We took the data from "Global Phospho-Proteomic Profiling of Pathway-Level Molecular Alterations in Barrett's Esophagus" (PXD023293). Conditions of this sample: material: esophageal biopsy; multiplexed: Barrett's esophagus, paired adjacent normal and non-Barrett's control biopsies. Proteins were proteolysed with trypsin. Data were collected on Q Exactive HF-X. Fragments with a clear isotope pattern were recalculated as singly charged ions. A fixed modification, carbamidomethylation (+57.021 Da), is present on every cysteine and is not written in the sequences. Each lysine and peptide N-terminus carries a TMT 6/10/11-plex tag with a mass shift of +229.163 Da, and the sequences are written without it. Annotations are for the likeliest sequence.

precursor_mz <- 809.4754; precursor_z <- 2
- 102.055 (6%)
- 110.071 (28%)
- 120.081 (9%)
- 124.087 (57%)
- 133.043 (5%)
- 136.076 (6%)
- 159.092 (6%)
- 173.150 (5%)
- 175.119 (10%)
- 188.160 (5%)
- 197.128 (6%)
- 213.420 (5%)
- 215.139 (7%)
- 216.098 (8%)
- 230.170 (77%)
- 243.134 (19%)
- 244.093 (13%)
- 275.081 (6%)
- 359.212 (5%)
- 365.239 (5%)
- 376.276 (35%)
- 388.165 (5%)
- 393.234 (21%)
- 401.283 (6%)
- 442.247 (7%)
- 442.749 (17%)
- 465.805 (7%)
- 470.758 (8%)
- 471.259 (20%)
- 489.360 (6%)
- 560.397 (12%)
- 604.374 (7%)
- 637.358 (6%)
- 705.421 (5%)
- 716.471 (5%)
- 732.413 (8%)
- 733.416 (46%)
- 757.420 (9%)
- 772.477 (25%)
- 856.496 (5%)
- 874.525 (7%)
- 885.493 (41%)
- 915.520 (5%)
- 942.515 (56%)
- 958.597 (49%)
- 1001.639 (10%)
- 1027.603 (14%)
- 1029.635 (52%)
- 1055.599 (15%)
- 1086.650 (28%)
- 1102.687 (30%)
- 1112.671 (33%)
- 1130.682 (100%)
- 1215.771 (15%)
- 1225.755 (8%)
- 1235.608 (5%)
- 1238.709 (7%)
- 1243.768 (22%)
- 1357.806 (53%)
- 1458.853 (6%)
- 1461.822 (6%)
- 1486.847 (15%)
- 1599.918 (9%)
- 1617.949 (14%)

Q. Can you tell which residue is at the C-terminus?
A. L/I = leucine or isoleucine.

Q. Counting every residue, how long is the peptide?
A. 10 residues long.

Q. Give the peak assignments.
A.
b(1) +E: 359.21
b(2) +K: 716.47
b(4) +LE: 958.60
b(5) +A: 1029.64
b(6) +T: 1130.68
b(7) +I: 1243.77
b(8) +N: 1357.81
b(9) +E: 1486.85
y(2)-18: 243.13
b(6)-18: 1112.67
b(7)-18: 1225.76
a(5): 1001.64
a(6): 1102.69
a(7): 1215.77
a(9): 1458.85
prec: 1617.95
E immonium: 102.06
cleaved tag: 230.17

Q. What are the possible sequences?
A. EKLEATINEL (firm, 99%)

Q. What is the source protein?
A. Thioredoxin (TXN, P10599), residues 95 to 104.

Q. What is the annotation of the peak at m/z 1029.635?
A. m/z 1029.635 represents b(5), namely the first 5 residues (EKLEA), charge 1+.

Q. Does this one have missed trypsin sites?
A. Cleavage did not occur after K2; the total is 1.